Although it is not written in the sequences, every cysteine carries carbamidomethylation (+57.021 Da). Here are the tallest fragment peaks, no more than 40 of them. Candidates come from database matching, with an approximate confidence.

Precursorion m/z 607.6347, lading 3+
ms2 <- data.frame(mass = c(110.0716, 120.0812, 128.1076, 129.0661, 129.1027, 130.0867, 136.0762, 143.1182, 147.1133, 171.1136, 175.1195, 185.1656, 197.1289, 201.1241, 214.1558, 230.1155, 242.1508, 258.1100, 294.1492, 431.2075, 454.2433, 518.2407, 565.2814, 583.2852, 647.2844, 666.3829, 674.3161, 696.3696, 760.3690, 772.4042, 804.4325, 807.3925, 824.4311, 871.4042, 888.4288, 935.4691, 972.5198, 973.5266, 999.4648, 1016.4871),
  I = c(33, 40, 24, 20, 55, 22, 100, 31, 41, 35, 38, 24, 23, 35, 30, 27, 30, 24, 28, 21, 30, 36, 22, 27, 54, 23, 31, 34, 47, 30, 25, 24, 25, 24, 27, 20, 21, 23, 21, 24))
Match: LGTQEYLQQLESHM[+15.9949]K
Estimated confidence: 99%
Precursor error: +2.6 ppm; Bond coverage: 9 of 14; Protein: Enhancer of mRNA-decapping protein 4 (EDC4, Q6P2E9); Taxon: Homo sapiens; Neutral mass: 1819.882 Da
Fragment annotation: 136.0762 = Y immonium, 129.1027 = y1-H2O, 647.2844 = y5, 760.3690 = y6, 147.1133 = y1, 518.2407 = y4, 171.1136 = b2, 696.3696 = y6-CH4SO, 110.0716 = H immonium, 674.3161 = b6-H2O, 143.1182 = a2, 454.2433 = y4-CH4SO, 242.1508 = int. LQ, 214.1558 = int. LQ-CO, 294.1492 = y2, 583.2852 = y5-CH4SO, 888.4288 = y7, 230.1155 = int. TQ, 824.4311 = y7-CH4SO, 871.4042 = y7-NH3, 258.1100 = int. QE, 1016.4871 = y8, 130.0867 = y1-NH3, 431.2075 = y3, 999.4648 = y8-NH3

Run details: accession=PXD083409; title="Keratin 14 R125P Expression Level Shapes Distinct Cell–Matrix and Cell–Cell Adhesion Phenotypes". Material from Homo sapiens was analysed. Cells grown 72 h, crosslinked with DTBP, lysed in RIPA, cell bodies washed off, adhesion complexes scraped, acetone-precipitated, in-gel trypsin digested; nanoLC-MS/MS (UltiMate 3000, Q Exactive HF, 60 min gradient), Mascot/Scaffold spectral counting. Enzymatic digestion was performed using trypsin. Instrument | Q Exactive HF.